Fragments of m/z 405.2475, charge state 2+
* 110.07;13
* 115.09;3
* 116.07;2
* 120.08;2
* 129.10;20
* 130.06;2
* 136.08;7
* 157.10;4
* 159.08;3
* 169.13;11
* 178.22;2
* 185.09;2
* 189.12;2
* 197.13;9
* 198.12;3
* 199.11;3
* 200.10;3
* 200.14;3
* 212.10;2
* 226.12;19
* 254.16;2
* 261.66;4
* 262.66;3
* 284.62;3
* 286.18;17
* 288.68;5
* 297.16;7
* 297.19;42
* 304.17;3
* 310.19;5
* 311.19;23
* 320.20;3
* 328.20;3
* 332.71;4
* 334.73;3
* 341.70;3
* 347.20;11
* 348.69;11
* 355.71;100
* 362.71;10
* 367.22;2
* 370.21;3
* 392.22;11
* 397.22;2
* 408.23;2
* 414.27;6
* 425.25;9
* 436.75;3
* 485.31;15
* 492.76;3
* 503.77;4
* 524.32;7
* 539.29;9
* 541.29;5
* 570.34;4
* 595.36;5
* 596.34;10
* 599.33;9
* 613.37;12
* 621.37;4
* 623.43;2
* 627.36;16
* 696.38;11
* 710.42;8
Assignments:
y_2 189.12
y_3 286.18
y_4 414.27
y_5 485.31
y_6 613.37
y_7 710.42
y_7^2 355.71
b_2 197.13
b_5 524.32
b_5^2 262.66
b_6 621.37
b_6^2 311.19
y_6-NH3 596.34
y_7-NH3^2 347.20
a_2 169.13
a_3 297.19
int. PQ-CO 198.12
int. QA 200.10
int. AK 200.14
int. PQ 226.12
int. PQA 297.16
int. QAK 328.20
int. PQAK 425.25
Best match: VPQAKPVA (confidence 99%)
Modifications: none
Chemical formula: C37H64N10O10
Matched intensity: 60%
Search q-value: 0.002
Protein: Coiled-coil domain-containing protein 12 (CCDC12, Q8WUD4)
Species: Homo sapiens
Measured neutral mass: 808.480 Da
Order not fixed by the main ion series: V7-A8

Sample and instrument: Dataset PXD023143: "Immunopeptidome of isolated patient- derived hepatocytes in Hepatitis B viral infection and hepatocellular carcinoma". Sample origin: Homo sapiens. Sample conditions: extract: HLA-I bound peptides (immunoprecipitation). Protease digestion: not performed. The spectra come from Orbitrap Fusion Lumos, and fragmentation was by HCD.